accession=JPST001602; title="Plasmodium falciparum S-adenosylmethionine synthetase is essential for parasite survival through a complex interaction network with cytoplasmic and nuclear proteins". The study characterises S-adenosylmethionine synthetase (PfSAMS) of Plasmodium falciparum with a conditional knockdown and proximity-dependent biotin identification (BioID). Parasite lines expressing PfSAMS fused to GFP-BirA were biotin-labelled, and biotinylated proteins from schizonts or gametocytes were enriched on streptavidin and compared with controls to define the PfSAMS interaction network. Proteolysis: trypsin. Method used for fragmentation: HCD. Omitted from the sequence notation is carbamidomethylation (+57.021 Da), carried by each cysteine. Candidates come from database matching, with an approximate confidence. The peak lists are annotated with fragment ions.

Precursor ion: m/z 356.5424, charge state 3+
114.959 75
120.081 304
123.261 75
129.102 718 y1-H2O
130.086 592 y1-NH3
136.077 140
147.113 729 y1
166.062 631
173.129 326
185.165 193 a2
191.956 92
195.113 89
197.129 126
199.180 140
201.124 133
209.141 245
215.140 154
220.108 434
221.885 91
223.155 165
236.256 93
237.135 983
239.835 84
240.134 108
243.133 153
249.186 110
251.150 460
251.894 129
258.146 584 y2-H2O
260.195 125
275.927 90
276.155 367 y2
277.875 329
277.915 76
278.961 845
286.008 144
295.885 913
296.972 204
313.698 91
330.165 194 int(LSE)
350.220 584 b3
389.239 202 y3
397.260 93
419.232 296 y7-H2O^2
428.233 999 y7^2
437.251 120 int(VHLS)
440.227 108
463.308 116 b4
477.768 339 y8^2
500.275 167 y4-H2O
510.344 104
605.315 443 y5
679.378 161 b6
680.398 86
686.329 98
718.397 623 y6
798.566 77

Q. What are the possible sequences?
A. LVHLSEIEK, firm

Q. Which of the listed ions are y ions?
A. y1, y2, y3, y5, y6, y7 and y8.

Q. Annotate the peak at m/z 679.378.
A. The annotation at m/z 679.378 is b6, which stands for the first 6 residues (LVHLSE), charge 1+.

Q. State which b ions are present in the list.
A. b3, b4 and b6.

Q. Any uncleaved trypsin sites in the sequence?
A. It has none.